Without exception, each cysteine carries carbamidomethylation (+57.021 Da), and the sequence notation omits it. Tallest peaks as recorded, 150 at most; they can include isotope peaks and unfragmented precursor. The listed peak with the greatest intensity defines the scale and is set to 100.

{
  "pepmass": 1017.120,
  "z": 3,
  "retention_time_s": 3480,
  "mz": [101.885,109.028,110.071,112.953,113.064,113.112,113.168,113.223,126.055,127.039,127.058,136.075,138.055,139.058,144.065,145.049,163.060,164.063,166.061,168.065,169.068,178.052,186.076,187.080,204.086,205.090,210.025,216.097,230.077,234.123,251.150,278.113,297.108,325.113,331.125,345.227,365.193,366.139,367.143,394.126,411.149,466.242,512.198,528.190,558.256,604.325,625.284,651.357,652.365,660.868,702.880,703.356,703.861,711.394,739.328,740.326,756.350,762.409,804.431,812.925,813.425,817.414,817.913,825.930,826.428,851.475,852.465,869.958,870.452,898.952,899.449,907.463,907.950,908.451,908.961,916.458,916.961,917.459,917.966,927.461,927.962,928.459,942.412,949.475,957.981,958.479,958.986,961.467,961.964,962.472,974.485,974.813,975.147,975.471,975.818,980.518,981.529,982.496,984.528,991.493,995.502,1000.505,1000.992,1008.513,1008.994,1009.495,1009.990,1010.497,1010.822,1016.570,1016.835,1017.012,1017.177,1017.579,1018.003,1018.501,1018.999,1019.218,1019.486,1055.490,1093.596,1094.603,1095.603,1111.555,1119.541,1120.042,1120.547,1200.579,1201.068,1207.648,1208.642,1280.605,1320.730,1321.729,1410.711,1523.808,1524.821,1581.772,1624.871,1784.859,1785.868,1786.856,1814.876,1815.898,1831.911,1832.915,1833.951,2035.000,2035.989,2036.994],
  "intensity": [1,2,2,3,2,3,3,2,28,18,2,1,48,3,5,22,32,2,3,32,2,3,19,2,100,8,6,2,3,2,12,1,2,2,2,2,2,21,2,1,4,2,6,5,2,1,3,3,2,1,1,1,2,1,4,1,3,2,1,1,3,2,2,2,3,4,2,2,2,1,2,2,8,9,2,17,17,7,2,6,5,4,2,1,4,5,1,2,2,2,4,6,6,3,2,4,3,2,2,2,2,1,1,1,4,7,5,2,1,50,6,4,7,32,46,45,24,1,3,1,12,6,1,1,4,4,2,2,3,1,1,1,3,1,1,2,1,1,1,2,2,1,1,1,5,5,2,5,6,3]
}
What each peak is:
297.108	y2
411.149	y3
512.198	y4
625.284	y5
739.328	y6
1581.772	y14
251.150	b2
365.193	b3
466.242	b4
651.357	b6
851.475	b8
980.518	b9
1093.596	b10
1207.648	b11
604.325	b11++
1320.730	b12
660.868	b12++
711.394	b13++
825.930	b15++
394.126	y3-NH3
702.880	b13-NH3++
817.414	b15-NH3++
138.055	HexNAc fragment
144.065	HexNAc fragment
168.065	HexNAc-2H2O
186.076	HexNAc-H2O
204.086	HexNAc
366.139	HexHexNAc
528.190	Hex2HexNAc
916.458	Y0++
1119.541	Y2++
1200.579	Y3++
1831.911	Y0
2035.000	Y1
216.097	internal-NT
230.077	internal-ND
331.125	internal-TND
110.071	immonium H
136.075	immonium Y
139.058	HexNAc fragment isotope
169.068	HexNAc-2H2O isotope
187.080	HexNAc-H2O isotope
205.090	HexNAc isotope
367.143	HexHexNAc isotope
652.365	b6 isotope
740.326	y6 isotope
817.913	b15-NH3++ isotope
826.428	b15++ isotope
916.961	Y0++ isotope
917.459	Y0++ 2nd isotope
917.966	Y0++ 3rd isotope
981.529	b9 isotope
1094.603	b10 isotope
1095.603	b10 2nd isotope
1120.042	Y2++ isotope
1120.547	Y2++ 2nd isotope
1208.642	b11 isotope
1321.729	b12 isotope
1832.915	Y0 isotope
2035.989	Y1 isotope
2036.994	Y1 2nd isotope
Top candidate: IHNTGKTVEINLTNDY, glycosylated (about 1216 Da of glycan, composition uncertain), taking the precursor as the M+1 isotope peak
Estimated confidence: 90%
Neutral mass: 3048.338 Da

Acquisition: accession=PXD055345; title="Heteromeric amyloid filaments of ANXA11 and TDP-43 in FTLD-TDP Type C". The biological material was derived from Homo sapiens. Conditions of this sample: material: prefrontal cortex, sarkosyl-insoluble filament extract; clinical group: FTLD-TDP type C; extract: sarkosyl-insoluble, chymotrypsin digest; fraction: 3. Digested with chymotrypsin. Mass spectrometer Q Exactive Plus, fragmentation HCD.